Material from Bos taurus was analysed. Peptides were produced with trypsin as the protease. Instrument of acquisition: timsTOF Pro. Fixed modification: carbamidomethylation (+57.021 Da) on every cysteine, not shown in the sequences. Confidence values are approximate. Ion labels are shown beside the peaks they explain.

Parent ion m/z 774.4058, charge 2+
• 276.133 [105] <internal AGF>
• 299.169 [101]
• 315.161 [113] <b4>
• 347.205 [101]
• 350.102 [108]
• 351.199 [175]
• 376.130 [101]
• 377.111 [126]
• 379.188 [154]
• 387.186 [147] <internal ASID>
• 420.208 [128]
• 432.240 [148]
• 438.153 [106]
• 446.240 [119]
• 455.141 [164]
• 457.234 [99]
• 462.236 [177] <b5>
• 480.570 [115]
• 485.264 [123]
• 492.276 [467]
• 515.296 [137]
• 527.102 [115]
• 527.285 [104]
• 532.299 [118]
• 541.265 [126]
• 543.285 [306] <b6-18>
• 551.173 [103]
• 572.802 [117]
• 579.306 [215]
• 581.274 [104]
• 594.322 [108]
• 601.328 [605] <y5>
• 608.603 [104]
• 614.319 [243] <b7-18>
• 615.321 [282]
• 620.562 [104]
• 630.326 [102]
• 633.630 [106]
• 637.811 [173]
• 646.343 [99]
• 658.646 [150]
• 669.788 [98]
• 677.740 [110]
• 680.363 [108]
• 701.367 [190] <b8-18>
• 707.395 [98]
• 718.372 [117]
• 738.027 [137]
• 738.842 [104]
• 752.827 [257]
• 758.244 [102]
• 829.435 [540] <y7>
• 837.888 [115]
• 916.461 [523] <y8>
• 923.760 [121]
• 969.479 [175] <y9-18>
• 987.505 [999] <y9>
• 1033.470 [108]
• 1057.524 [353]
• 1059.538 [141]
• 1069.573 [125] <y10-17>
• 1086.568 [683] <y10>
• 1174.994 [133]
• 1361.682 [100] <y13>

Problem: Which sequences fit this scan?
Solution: SVAGFVASIDPDLTR
Probability: 99%

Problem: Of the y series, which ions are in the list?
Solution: y5, y7, y8, y9, y10 and y13.

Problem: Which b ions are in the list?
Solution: b4 and b5.